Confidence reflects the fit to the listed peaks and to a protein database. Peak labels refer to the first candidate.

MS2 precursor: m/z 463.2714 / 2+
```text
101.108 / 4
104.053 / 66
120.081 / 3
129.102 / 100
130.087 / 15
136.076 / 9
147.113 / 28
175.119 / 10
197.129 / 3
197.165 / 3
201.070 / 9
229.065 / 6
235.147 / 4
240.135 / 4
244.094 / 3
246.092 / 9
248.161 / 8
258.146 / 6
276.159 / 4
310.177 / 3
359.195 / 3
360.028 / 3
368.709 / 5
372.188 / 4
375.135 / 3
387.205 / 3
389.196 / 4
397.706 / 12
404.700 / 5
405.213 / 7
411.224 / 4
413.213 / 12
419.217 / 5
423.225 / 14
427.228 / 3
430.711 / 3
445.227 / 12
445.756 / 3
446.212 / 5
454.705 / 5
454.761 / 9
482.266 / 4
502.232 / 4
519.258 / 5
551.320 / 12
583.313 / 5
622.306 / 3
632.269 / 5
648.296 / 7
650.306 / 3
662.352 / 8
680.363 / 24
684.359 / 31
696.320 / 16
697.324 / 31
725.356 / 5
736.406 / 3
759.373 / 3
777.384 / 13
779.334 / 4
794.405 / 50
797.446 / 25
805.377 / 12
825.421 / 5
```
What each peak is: 147.113 -> y1, 310.177 -> y2, 411.224 -> y3, 482.266 -> y4, 583.313 -> y5, 684.359 -> y6, 797.446 -> y7, 129.102 -> y1-18, 130.087 -> y1-17, 101.108 -> a1, 454.761 -> precursor-17^2+, 136.076 -> Imm-Y
Best match: KLTTATYK
How sure: near certain, 99%
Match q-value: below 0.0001
Observed mass: 924.528 Da
Order not fixed by the main ion series: none
Likely interfering peptide: MNEKFEK (2+), giving 246.092 -> b2, 276.159 -> y2, 375.135 -> b3, 423.225 -> y3, 551.320 -> y4, 680.363 -> y5, 794.405 -> y6

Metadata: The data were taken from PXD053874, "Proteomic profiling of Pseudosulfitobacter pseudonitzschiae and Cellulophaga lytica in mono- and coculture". The study covers Cellulophaga lytica and Pseudosulfitobacter pseudonitzschiae. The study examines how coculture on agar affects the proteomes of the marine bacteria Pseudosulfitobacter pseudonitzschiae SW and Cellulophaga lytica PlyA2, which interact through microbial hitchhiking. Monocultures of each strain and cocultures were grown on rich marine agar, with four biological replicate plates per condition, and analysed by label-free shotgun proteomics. Sample details: material: cells from agar colonies; medium: RMAR agar (1.2% agar). enzyme=trypsin. Instrument: Orbitrap Exploris 480 (fragmentation by HCD).